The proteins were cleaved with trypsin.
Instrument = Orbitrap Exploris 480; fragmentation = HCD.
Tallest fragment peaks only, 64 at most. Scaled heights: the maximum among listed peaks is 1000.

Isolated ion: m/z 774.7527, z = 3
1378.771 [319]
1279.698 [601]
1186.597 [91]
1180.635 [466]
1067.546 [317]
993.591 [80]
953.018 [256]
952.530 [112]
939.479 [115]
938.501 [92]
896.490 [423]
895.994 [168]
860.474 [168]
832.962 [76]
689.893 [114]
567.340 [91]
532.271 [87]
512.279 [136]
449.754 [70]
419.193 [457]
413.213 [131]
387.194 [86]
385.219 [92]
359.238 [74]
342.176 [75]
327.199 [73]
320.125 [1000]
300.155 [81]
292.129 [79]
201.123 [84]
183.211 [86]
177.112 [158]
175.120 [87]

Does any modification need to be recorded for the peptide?
None.

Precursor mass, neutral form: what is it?
That works out to 2321.236 Da: (m/z − 1.00728) × 3.

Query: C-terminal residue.
R = arginine.

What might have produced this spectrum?
1) DGFVIAGGAGVVVLEELEHALAR (confidence 99%)

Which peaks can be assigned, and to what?
175.120 y1, 292.129 a3, 320.125 b3, 359.238 y3, 419.193 b4, 532.271 b5, 567.340 y5, 689.893 y12 2+, 860.474 y17 2+, 895.994 y18 2+, 938.501 y8, 952.530 y19 2+, 1067.546 y9, 1180.635 y10, 1279.698 y11, 1378.771 y12

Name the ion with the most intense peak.
The ion b3 accounts for m/z 320.125: the first 3 residues (DGF), charge 1+.